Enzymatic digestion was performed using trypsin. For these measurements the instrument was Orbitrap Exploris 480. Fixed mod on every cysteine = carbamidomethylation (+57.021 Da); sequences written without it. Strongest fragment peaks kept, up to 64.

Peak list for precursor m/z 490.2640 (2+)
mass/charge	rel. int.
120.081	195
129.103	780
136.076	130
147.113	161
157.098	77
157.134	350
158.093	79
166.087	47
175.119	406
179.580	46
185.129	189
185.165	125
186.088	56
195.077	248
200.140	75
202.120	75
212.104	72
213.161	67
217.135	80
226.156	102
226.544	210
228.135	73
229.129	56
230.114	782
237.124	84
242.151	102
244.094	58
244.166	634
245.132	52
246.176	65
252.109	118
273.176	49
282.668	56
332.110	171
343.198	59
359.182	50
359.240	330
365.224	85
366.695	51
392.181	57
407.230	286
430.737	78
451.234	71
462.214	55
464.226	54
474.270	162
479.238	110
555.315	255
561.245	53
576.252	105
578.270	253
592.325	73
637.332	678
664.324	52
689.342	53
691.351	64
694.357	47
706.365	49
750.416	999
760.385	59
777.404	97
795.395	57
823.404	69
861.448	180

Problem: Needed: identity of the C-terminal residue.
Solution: R, arginine.

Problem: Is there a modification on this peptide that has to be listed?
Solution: None to report.

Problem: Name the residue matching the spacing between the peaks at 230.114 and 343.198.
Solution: Gap 113.084: leucine or isoleucine (L/I), residue mass 113.084.

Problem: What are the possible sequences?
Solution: TQIYDIAR
Match confidence: 0.99
Other possibilities: n/a

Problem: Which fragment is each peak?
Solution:
y1 175.119
y3 359.240
y4 474.270
y5 637.332
y6 750.416
b2 230.114
b3 343.198
y1-NH3 158.093
y2-NH3 229.129
y7-NH3 861.448
y7-H2O++ 430.737
b2-H2O 212.104
a2 202.120
IYD internal 392.181
imm Y 136.076